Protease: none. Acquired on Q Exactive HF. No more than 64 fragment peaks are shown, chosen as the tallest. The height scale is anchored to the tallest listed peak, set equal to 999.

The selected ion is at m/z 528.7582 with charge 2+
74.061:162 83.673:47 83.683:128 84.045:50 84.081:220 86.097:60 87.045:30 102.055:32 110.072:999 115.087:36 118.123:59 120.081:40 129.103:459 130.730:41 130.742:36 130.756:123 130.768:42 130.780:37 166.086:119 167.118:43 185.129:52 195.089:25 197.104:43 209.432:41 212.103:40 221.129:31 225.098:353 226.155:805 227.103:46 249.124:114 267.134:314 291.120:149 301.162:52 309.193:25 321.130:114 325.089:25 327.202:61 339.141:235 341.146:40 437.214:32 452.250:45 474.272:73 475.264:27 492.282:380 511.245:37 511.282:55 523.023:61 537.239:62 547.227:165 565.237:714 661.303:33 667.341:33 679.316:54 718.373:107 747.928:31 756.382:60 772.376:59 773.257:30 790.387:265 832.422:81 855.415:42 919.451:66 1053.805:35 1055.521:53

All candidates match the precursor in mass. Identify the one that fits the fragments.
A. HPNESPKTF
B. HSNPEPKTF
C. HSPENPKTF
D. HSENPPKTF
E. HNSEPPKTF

Select B (HSNPEPKTF).

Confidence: 99%
Peaks accounted for: 74.061 imm T | 84.045 imm E-H2O | 84.081 imm K-NH3 | 102.055 imm E | 110.072 imm H | 120.081 imm F | 166.086 y1+ | 197.104 a2+ | 212.103 int. NP | 225.098 b2+ | 226.155 int. PK | 227.103 int. PE | 249.124 y2-H2O+ | 267.134 y2+ | 309.193 int. PKT-H2O | 321.130 b3-H2O+ | 327.202 int. PKT | 339.141 b3+ | 341.146 int. NPE | 437.214 b8-H2O++ | 452.250 int. PEPK | 474.272 y4-H2O+ | 492.282 y4+ | 537.239 a5+ | 547.227 b5-H2O+ | 565.237 b5+ | 718.373 y6+ | 772.376 b7-H2O+ | 790.387 b7+ | 832.422 y7+ | 919.451 y8+